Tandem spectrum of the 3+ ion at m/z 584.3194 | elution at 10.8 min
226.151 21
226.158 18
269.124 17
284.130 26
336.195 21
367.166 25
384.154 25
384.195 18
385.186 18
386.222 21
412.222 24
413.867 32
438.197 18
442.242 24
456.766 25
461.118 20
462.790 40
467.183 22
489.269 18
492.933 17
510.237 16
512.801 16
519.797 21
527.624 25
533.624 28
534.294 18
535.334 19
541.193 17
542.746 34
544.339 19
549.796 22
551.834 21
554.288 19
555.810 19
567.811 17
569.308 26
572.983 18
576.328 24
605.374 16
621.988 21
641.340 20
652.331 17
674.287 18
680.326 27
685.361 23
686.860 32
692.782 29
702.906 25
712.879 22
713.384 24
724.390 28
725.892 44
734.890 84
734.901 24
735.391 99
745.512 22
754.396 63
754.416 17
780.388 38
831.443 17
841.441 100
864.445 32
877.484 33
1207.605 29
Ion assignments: 412.222 is y8-H2O 2+, 569.308 is y11 2+, 685.361 is b7, 725.892 is y14-H2O 2+, 734.890 is y14 2+, 735.391 is y14 2+ isotope, 754.396 is b15 2+, 841.441 is y8
Leading candidate: GPKPFSAPKPQTSPSPK (90%)
PTMs: none
Precursor mass error: -2.9 ppm
Intensity explained: 27%
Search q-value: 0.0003
From protein: Adenylyl cyclase-associated protein 1 (Cap1, P40124)
Protein positions: 295-311
Observed mass: 1749.936 Da
Order not shown by the fragments: G1-K3, P4-S6, P8-K9, P10-S15, P16-K17

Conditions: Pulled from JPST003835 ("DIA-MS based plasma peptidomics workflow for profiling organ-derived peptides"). The sample was obtained from Mus musculus. Peptides analyzed as is, no protease digest. These spectra were measured on timsTOF HT.